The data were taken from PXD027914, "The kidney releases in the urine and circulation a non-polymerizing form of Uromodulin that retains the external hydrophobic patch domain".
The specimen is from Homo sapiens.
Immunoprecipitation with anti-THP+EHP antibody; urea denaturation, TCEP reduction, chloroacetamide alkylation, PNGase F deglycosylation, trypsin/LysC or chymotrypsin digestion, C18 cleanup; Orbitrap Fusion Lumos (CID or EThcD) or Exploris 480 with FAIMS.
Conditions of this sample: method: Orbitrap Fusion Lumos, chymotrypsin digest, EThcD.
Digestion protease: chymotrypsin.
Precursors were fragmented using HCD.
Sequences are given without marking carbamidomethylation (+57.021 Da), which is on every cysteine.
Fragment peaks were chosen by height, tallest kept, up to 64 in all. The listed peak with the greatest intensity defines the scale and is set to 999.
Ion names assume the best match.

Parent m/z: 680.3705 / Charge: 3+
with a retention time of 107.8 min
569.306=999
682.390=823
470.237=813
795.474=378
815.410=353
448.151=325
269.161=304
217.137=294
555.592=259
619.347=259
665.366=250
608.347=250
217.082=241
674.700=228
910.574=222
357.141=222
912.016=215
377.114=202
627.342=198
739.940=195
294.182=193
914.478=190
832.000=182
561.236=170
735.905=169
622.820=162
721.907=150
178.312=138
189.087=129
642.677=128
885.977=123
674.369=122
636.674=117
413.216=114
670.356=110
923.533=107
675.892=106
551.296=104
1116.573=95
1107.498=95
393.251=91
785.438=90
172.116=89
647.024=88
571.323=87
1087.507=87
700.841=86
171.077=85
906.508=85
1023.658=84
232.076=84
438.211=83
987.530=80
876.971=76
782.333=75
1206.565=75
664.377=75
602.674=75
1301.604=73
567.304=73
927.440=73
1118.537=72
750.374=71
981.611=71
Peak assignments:
- 189.087: a2
- 217.082: b2
- 232.076: int. CA
- 269.161: y2
- 377.114: b3
- 413.216: y4
- 448.151: b4
- 470.237: y5
- 551.296: y6-H2O
- 561.236: b5
- 569.306: y6
- 608.347: y17^3
- 622.820: b11^2
- 664.377: y7-H2O
- 670.356: b12-H2O^2
- 674.369: precursor-H2O^3
- 674.700: precursor-NH3^3
- 675.892: y13^2
- 682.390: y7
- 735.905: b13^2
- 739.940: y14^2
- 785.438: b14^2
- 795.474: y8
- 832.000: y16^2
- 876.971: b17-H2O^2
- 885.977: b17^2
- 906.508: y9-NH3
- 912.016: y17^2
- 923.533: y9
- 987.530: b9
- 1116.573: b10
Candidate sequences:
#1 TDCAIKKGLEQLLVGGSHL [0.99]
Mods: only the fixed ones
Formula: C88H151N25O28S
Monoisotopic mass: 2038.0881 Da
Error: +0.8 ppm
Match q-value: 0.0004
Protein: Collagen alpha-1(VI) chain (COL6A1, P12109)
Location: 129-147
Neutral mass: 2038.090 Da
Order not fixed by the main ion series: T1-D2, K7-L9, G16-S17, H18-L19